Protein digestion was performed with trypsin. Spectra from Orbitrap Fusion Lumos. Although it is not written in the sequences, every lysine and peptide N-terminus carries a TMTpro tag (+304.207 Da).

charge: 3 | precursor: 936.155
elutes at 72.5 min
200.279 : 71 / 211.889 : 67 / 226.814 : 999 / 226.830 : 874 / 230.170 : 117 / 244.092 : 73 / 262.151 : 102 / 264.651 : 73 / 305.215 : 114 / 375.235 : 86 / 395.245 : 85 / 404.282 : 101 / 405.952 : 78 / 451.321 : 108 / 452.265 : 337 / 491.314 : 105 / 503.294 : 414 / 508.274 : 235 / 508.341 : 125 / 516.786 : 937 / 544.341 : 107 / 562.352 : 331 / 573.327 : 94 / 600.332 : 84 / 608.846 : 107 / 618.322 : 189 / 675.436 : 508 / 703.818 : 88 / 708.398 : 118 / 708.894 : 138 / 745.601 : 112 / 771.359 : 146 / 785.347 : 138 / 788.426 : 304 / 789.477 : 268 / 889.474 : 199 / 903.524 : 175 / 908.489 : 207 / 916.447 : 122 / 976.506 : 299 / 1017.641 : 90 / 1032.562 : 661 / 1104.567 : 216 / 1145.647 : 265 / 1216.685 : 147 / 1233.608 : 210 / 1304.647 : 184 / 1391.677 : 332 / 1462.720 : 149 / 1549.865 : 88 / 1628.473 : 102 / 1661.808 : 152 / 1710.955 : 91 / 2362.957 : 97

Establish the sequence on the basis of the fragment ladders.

At charge 3+, a precursor m/z of 936.155 gives a neutral mass of 2805.443 Da.

The y series is read from the C-terminus and starts from water plus a proton (19.018):
y2 262.151: +243.133 = perhaps R + S (order unknown)
y3 375.235: +113.084 = L/I
y4 503.294: +128.059 = Q
y5 618.322: +115.028 = D
y7 788.426: +170.104 = perhaps A + V, or G + L/I (order unknown)
y8 889.474: +101.048 = T
y9 976.506: +87.032 = S
y10 1104.567: +128.061 = Q
y11 1233.608: +129.041 = E
y12 1304.647: +71.039 = A
y13 1391.677: +87.030 = S
y14 1462.720: +71.043 = A
y16 1661.808: +199.088 = perhaps A + Q (order unknown)
Whole peptide (MH+) minus the last y ion: 1144.64 = unidentified residues

b fragments, read from the N-terminus, starting with one proton (1.007):
b1 404.282: +403.275 = V with the terminal +304.21
b2 491.314: +87.032 = S
b3 562.352: +71.038 = A
b4 675.436: +113.084 = L/I
b5 789.477: +114.041 = N
b6 903.524: +114.047 = N
b7 1032.562: +129.038 = E
b8 1145.647: +113.085 = L/I
b9 1216.685: +71.038 = A

From b 1216.685, y 1462.720 and the neutral mass: 128.05 = Q

What the steps support is VSALNNELAQASAEQST[170.104]DQL[243.133]; they leave the rest open. Each L may be isoleucine.

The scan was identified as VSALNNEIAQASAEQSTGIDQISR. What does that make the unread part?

170.104: GI, 170.106 by calculation
243.133: SR, 243.133 by calculation
The peptide's calculated mass is 2805.443 Da.

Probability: 0.99
Peak identities:
m/z 244.09: int(NE)
m/z 262.15: y2
m/z 305.22: tag ion
m/z 375.24: y3
m/z 404.28: b1
m/z 491.31: b2
m/z 503.29: y4
m/z 544.34: b3-H2O
m/z 562.35: b3
m/z 618.32: y5
m/z 675.44: b4
m/z 788.43: y7
m/z 789.48: b5
m/z 889.47: y8
m/z 903.52: b6
m/z 976.51: y9
m/z 1032.56: b7
m/z 1104.57: y10
m/z 1145.65: b8
m/z 1216.69: b9
m/z 1233.61: y11
m/z 1304.65: y12
m/z 1391.68: y13
m/z 1462.72: y14
m/z 1661.81: y16